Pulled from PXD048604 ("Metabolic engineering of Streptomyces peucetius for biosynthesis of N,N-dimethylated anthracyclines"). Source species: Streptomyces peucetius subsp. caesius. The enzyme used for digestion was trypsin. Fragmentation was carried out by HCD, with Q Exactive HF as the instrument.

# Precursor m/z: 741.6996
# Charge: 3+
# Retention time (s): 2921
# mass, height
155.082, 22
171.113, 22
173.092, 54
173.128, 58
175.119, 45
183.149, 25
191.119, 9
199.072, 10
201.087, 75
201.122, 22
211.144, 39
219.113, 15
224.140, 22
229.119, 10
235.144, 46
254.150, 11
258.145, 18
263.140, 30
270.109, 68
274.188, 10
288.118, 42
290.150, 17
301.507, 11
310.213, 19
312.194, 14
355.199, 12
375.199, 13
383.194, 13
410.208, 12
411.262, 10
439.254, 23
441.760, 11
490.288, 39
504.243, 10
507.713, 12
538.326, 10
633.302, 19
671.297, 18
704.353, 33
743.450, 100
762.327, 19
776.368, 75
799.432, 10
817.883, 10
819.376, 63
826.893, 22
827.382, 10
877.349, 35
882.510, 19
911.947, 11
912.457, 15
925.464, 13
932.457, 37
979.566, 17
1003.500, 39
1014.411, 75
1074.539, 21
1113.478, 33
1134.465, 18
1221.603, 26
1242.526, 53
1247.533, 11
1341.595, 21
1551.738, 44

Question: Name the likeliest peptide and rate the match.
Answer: AESIGLTPLVEVHDEEEAER (99%)

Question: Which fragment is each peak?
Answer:
* 171.113 = int(IG)
* 173.092 = a2
* 173.128 = int(SI-CO)
* 175.119 = y1
* 183.149 = int(PL-CO)
* 201.087 = b2
* 201.122 = int(SI)
* 211.144 = int(PL)
* 229.119 = int(VE)
* 258.145 = int(SIG)
* 270.109 = b3-H2O
* 288.118 = b3
* 310.213 = int(PLV)
* 312.194 = int(LTP)
* 375.199 = y3
* 383.194 = b4-H2O
* 411.262 = int(TPLV)
* 439.254 = int(PLVE)
* 504.243 = y4
* 507.713 = y8²⁺
* 538.326 = int(PLVEV)
* 671.297 = y11²⁺
* 762.327 = y6
* 776.368 = y13²⁺
* 817.883 = y14-H2O²⁺
* 826.893 = y14²⁺
* 877.349 = y7
* 911.947 = y16²⁺
* 1003.500 = y18-NH3²⁺
* 1014.411 = y8
* 1113.478 = y9
* 1242.526 = y10
* 1341.595 = y11
* 1551.738 = y13

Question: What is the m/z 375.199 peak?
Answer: The peak at m/z 375.199 comes from y3, that is, the last 3 residues (AER), charge 1+.

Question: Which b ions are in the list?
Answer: b2 and b3.

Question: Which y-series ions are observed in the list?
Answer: y1, y3, y4, y6, y7, y8, y9, y10, y11, y13, y14 and y16.